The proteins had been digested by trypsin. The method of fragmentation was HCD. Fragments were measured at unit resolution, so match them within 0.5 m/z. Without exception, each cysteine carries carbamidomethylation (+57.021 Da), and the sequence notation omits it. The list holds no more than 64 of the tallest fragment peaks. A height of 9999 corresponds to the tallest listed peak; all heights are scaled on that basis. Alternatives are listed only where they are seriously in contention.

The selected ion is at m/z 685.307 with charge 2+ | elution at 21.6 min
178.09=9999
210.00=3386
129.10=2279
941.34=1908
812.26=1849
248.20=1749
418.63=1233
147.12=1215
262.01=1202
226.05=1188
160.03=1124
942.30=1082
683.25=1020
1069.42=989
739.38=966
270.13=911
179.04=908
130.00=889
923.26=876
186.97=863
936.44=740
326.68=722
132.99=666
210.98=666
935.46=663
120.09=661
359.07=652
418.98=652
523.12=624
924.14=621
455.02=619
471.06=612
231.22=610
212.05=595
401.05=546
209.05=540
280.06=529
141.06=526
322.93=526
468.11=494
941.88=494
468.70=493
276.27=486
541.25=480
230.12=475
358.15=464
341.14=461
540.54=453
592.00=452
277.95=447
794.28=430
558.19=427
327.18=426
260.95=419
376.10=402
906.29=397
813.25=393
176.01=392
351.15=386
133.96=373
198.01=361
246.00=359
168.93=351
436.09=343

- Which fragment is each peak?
  147.12 y1, 248.20 y2, 376.10 y3, 523.12 y4, 683.25 y5, 812.26 y6, 941.34 y7, 1069.42 y8, 186.97 b2, 558.19 b5, 129.10 y1-H2O, 230.12 y2-H2O, 358.15 y3-H2O, 359.07 y3-NH3, 794.28 y6-H2O, 923.26 y7-H2O, 168.93 b2-H2O, 541.25 b5-NH3, 401.05 a4, 120.09 immonium F, 813.25 y6 isotope, 924.14 y7-H2O isotope

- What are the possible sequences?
  ADNKEECFQTK
Assignment confidence: 0.99
Other contenders: nothing close